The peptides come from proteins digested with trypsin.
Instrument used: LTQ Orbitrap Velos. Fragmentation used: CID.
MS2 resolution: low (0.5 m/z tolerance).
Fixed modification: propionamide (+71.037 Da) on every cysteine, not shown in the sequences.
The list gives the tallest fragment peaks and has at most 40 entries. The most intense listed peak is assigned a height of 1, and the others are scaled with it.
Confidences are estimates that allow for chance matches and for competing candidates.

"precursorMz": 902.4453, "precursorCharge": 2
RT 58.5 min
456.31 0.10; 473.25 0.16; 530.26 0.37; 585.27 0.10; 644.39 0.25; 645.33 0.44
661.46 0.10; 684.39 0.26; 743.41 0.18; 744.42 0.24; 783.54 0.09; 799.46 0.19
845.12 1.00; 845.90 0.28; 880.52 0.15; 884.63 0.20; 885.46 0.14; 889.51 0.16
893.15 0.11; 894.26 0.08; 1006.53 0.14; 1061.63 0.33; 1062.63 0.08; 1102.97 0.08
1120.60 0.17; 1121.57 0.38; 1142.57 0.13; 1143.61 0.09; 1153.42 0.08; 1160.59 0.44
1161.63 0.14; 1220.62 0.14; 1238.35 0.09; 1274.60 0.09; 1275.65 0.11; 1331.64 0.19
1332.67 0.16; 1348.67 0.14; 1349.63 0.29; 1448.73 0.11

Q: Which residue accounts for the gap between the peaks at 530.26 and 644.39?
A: The spacing comes out at 114.13. That corresponds to asparagine (N), residue mass 114.04.

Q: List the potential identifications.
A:
1) DAGLVEVDVYVNGPGSGR	0.99

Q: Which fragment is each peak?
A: 456.31 = b5; 473.25 = y5; 530.26 = y6; 585.27 = b6; 644.39 = y7; 684.39 = b7; 743.41 = y8; 799.46 = b8; 845.12 = y17++; 880.52 = b9-H2O; 889.51 = y9-NH3; 1061.63 = b10; 1062.63 = b10 isotope; 1120.60 = y11; 1142.57 = b11-H2O; 1143.61 = b11-H2O isotope; 1160.59 = b11; 1161.63 = b11 isotope; 1274.60 = b12; 1331.64 = b13; 1332.67 = b13 isotope; 1348.67 = y13

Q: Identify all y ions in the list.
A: y5, y6, y7, y8, y11, y13 and y17.

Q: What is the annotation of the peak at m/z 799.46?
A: Ion: b8. m/z: 799.46. Corresponds to the first 8 residues (DAGLVEVD), charge 1+.

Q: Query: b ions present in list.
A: b5, b6, b7, b8, b10, b11, b12 and b13.

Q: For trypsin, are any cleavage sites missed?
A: The peptide contains none.